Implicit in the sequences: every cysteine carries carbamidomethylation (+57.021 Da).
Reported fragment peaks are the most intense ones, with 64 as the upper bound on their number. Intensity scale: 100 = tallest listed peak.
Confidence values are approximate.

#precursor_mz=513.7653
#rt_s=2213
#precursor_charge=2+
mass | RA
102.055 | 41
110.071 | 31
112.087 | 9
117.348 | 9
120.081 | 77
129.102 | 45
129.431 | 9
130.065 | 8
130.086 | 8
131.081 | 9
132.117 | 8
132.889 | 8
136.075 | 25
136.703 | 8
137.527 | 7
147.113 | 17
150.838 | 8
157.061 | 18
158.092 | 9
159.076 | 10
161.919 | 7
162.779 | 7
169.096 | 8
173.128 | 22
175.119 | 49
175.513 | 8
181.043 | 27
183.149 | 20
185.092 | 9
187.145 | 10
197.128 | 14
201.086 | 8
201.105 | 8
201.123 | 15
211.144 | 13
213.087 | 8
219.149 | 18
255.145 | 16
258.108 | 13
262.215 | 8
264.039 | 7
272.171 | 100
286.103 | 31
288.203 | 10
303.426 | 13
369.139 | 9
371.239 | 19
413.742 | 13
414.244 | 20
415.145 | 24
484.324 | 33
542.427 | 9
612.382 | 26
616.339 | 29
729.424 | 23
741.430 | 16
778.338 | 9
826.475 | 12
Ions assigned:
175.119 → y1+
272.171 → y2+
371.239 → y3+
484.324 → y4+
612.382 → y5+
741.430 → y6+
157.061 → b2+
286.103 → b3+
415.145 → b4+
158.092 → y1-NH3+
255.145 → y2-NH3+
258.108 → a3+
102.055 → E immonium
112.087 → R-NH3 immonium
Putative peptide: (+27.99)-GAEEQLVPR - 90%
PTMs: formylation on the N-terminus
Chemical formula: C43H71N13O16
Precursor mass error: +1.8 ppm
Explained intensity: 38%
Cleavages seen: 7 of 8
Measured neutral mass: 1025.516 Da
Order not shown by the fragments: G1-A2

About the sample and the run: Proteins were proteolysed with trypsin. Instrument for these spectra: Q Exactive HF-X.